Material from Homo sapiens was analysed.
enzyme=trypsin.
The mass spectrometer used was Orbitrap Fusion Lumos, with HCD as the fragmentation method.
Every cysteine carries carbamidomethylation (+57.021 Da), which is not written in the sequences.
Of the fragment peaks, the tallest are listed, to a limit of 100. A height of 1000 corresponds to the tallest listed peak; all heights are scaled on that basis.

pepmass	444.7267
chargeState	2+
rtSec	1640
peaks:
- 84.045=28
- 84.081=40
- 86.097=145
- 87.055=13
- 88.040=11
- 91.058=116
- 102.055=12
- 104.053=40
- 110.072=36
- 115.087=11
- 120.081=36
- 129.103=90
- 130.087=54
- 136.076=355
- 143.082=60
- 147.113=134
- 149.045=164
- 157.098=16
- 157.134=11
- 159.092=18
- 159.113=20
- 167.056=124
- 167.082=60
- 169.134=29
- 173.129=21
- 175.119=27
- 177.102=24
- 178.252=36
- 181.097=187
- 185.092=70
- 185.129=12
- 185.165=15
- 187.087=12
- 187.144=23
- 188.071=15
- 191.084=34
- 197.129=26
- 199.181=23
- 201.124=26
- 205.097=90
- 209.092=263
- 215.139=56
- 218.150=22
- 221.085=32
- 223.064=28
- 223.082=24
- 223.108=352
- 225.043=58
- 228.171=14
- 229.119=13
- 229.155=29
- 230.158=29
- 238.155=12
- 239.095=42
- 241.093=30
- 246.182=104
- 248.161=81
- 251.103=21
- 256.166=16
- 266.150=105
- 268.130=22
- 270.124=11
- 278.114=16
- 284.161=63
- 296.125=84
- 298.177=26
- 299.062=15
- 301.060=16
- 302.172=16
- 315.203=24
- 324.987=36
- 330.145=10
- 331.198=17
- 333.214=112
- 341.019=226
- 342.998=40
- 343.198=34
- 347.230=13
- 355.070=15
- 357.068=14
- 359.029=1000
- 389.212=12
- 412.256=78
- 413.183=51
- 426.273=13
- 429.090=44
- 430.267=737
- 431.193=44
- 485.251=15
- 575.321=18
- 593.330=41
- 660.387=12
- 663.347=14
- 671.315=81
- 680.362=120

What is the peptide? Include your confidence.
[Gln->pyro-Glu]-QPSYPSVK
Chance of being right: 0.99

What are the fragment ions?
{"a1": 84.05, "imm K-NH3": 84.08, "y1-H2O": 129.10, "y1-NH3": 130.09, "imm Y": 136.08, "y1": 147.11, "a2": 181.10, "b2-H2O": 191.08, "b2": 209.09, "y2-H2O": 228.17, "y2-NH3": 229.16, "y2": 246.18, "int PSV-H2O": 266.15, "a3": 268.13, "b3-H2O": 278.11, "int PSV": 284.16, "b3": 296.13, "y3-H2O": 315.20, "y3": 333.21, "y7(2+)": 389.21, "y4-H2O": 412.26, "y4": 430.27, "y5-H2O": 575.32, "y5": 593.33, "y6": 680.36}